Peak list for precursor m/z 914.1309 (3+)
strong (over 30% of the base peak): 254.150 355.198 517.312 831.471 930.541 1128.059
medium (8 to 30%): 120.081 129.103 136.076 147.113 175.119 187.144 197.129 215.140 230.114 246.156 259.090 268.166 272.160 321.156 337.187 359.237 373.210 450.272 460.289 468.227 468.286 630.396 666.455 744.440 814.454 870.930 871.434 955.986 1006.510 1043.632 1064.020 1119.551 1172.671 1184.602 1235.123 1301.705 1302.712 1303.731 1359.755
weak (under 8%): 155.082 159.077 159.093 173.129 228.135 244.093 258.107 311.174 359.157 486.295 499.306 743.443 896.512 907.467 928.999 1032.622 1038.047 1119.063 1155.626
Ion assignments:
| m/z | ion |
|---|---|
| 159.077 | b2 |
| 175.119 | y1 |
| 187.144 | int TI-CO |
| 197.129 | int TI-H2O |
| 215.140 | int TI |
| 228.135 | int NL |
| 230.114 | int TQ |
| 244.093 | int QD |
| 246.156 | y2 |
| 254.150 | b3-H2O |
| 272.160 | b3 |
| 355.198 | b4-H2O |
| 359.237 | y3 |
| 373.210 | b4 |
| 460.289 | y4 |
| 468.286 | b5-H2O |
| 486.295 | b5 |
| 499.306 | y5-H2O |
| 517.312 | y5 |
| 630.396 | y6 |
| 744.440 | y7 |
| 814.454 | y8-NH3 |
| 831.471 | y8 |
| 870.930 | y16++ |
| 871.434 | y16++ iso1 |
| 930.541 | y9 |
| 955.986 | y18++ |
| 1006.510 | y19++ |
| 1043.632 | y10 |
| 1064.020 | y20++ |
| 1119.063 | y21-H2O++ |
| 1119.551 | y21-NH3++ |
| 1128.059 | y21++ |
| 1155.626 | y11-NH3 |
| 1172.671 | y11 |
| 1184.602 | y22++ |
| 1235.123 | y23++ |
Proposed peptide: GTITIQDTGIGMTQEELVSNLGTIAR, carrying a sodium ion in place of a proton (+21.982 Da) at an undetermined site
Match confidence: very likely
Organism: Homo sapiens

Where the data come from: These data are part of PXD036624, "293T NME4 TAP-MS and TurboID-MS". The sample comes from Homo sapiens. Experimental condition: strain: HEK293T; material: cells; treatment: bait: NME4. The peptides result from digestion with trypsin. Instrument: Q Exactive HF; fragmentation: HCD.